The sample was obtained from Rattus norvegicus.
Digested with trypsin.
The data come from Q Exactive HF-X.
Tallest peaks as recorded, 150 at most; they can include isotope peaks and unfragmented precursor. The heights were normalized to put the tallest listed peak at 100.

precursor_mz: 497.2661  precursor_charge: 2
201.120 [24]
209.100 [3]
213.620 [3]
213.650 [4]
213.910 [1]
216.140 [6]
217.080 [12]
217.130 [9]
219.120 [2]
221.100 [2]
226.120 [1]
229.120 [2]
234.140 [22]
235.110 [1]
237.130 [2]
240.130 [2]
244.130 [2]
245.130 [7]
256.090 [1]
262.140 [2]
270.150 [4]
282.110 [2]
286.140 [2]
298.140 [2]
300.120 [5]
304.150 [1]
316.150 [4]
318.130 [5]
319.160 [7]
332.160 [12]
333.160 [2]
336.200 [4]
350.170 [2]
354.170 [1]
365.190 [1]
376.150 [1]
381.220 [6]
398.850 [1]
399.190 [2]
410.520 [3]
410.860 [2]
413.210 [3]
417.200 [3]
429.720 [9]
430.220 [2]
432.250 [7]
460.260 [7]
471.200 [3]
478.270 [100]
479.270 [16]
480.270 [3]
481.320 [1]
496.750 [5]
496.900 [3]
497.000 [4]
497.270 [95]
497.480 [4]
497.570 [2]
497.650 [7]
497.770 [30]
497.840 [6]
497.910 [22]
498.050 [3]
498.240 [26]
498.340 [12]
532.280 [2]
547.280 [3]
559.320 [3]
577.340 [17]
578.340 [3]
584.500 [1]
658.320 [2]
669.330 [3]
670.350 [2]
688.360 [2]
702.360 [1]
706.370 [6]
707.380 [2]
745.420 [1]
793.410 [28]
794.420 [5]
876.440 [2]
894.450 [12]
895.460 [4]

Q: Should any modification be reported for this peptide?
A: Negative.

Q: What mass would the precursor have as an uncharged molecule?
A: 992.518 Da, from (m/z − 1.00728) × 2.

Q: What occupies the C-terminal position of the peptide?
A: Residue: valine (V).

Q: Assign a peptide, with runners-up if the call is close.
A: SLSESPFKV
How sure: 0.98
Not ruled out: none

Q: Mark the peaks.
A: b2 = 201.120 | b3-H2O = 270.150 | int(SPF) = 332.160 | int(SPF) isotope = 333.160 | b4-H2O = 399.190 | b4 = 417.200 | b8-H2O++ = 429.720 | b8-H2O++ isotope = 430.220 | y5-H2O = 559.320 | y5 = 577.340 | y5 isotope = 578.340 | y6-H2O = 688.360 | y6 = 706.370 | y6 isotope = 707.380 | y7 = 793.410 | y7 isotope = 794.420 | b8 = 876.440

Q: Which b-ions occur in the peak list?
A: b2, b4 and b8.

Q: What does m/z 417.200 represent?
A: m/z 417.200 = b4; the first 4 residues (SLSE), charge 1+.

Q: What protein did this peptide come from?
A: Nuclear pore complex protein Nup98-Nup96 (Nup98, P49793), residues 1187 to 1195.